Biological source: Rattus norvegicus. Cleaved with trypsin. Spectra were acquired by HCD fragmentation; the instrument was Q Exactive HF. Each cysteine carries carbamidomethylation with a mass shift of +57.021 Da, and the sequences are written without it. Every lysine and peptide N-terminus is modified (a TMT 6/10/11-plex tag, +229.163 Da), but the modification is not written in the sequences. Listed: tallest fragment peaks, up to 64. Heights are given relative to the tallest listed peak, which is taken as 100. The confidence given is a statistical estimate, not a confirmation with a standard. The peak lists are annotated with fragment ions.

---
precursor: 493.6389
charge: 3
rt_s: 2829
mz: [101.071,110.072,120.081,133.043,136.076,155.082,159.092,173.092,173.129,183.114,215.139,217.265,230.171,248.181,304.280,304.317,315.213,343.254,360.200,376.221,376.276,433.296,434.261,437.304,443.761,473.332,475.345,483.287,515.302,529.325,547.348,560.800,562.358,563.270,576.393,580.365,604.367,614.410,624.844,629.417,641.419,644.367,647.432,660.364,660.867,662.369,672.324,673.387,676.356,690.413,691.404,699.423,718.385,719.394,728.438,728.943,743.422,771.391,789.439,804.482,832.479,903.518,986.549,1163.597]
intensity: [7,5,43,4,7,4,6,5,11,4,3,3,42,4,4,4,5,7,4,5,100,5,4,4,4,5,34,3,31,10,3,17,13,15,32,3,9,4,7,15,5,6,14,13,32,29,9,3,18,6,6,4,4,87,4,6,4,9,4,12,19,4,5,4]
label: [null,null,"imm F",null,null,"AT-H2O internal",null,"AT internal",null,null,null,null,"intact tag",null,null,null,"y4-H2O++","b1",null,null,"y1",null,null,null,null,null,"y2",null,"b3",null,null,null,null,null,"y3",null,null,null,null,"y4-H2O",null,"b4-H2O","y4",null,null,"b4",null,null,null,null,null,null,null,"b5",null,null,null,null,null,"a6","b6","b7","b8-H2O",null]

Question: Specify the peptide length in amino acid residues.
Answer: Residue count: 10.

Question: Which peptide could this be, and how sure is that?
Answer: IGDFGLATVK
Confidence: confident, 99%
Alternative assignments: none

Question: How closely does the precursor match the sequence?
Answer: Calculation gives m/z 493.6376, hence an error of +2.6 ppm.

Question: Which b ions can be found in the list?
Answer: b1, b3, b4, b5, b6 and b7.

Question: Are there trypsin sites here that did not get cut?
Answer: The peptide contains none.

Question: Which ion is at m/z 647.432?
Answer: The ion at m/z 647.432 is y4, corresponding to the last 4 residues (ATVK), charge 1+.